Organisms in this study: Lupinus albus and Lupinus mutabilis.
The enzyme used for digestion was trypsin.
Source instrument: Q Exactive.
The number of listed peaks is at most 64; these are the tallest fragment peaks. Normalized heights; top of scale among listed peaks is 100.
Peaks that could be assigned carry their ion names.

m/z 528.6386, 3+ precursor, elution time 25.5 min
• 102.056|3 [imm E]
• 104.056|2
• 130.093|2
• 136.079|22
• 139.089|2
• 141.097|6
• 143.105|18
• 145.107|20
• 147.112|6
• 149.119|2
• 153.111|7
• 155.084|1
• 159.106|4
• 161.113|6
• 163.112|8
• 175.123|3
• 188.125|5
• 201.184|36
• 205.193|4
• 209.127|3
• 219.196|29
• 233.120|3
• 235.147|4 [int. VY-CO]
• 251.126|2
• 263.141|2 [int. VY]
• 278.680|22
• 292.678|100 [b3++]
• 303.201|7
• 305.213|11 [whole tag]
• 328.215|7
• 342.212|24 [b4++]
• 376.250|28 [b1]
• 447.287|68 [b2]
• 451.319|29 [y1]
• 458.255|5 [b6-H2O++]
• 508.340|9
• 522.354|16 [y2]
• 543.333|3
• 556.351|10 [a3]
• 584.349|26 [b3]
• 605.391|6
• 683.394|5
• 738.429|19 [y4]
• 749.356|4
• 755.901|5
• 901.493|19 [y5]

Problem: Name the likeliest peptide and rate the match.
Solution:
- [iTRAQ8plex]-AAHVYSEAK[iTRAQ8plex] | very strong, 99%

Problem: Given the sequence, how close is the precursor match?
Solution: Against the calculated m/z of 528.6382, the error is +0.7 ppm.